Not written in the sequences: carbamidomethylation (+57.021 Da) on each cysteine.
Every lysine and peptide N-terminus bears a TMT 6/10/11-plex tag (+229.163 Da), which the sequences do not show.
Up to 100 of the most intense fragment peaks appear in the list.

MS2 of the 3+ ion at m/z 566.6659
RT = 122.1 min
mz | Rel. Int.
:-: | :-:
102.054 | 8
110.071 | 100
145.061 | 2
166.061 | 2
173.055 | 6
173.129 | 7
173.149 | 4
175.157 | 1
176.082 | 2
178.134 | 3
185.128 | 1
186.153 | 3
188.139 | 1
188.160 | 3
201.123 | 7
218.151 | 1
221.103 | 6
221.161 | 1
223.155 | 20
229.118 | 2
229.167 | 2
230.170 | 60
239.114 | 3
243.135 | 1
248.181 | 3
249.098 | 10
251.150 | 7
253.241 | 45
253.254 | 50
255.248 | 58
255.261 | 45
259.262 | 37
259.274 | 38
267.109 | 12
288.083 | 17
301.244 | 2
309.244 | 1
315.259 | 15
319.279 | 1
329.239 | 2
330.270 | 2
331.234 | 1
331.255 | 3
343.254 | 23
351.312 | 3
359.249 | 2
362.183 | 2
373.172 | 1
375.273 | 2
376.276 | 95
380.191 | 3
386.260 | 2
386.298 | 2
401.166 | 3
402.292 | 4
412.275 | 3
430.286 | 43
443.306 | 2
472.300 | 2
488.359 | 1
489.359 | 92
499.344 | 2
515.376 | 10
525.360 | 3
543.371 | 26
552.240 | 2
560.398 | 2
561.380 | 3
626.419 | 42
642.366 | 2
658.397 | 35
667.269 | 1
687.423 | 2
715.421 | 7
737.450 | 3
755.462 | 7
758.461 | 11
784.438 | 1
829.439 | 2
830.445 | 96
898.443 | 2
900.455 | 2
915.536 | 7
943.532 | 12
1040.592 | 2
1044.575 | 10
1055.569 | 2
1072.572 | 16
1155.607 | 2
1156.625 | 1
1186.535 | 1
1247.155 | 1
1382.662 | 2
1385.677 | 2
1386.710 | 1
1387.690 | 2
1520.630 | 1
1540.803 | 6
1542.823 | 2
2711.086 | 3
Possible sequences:
1. LSIN[Deamidated]GDLEHIK: 0.99
Modifications: deamidation on N4
Chemical formula: C70[13C]8H130N16[15N]2O23
Theoretical neutral mass: 1696.9765 Da
Bonds covered: 10 of 10
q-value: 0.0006
From protein: Transmembrane protein 59 (MGAL_10B009662, A0A8B6BZN7)
Position in protein: 285-295
Measured neutral mass: 1696.976 Da
Order taken from the database: none
What each peak is: 102.054 is imm(E), 110.071 is imm(H), 145.061 is int. N[Deamidated]G-CO, 173.055 is int. N[Deamidated]G, 173.129 is int. SI-CO, 201.123 is int. SI, 223.155 is int. HI-CO, 229.118 is int. IN[Deamidated], 230.170 is whole tag, 239.114 is int. EH-CO, 243.135 is int. LE, 249.098 is int. EH-H2O, 251.150 is int. HI, 267.109 is int. EH, 288.083 is int. N[Deamidated]GD, 315.259 is a1, 343.254 is b1, 359.249 is y1-NH3, 362.183 is int. LEH-H2O, 373.172 is int. SIN[Deamidated]G, 376.276 is y1, 380.191 is int. LEH, 401.166 is int. IN[Deamidated]GD, 402.292 is a2, 412.275 is b2-H2O, 430.286 is b2, 489.359 is y2, 515.376 is a3, 525.360 is b3-H2O, 543.371 is b3, 626.419 is y3, 658.397 is b4, 687.423 is a5, 715.421 is b5, 737.450 is y4-H2O, 755.462 is y4, 830.445 is b6, 915.536 is a7, 943.532 is b7, 1040.592 is y7, 1044.575 is a8, 1072.572 is b8

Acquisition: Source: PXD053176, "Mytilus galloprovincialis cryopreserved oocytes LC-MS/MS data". This one is from Mytilus galloprovincialis. Experimental condition: material: oocytes; multiplexed conditions: seawater control, DMSO 1.5 M, ethylene glycol 1.5 M, each cryoprotectant with flash freezing or monitored slow freezing; fraction: 4. Digested with trypsin. MS used: LTQ Orbitrap Elite.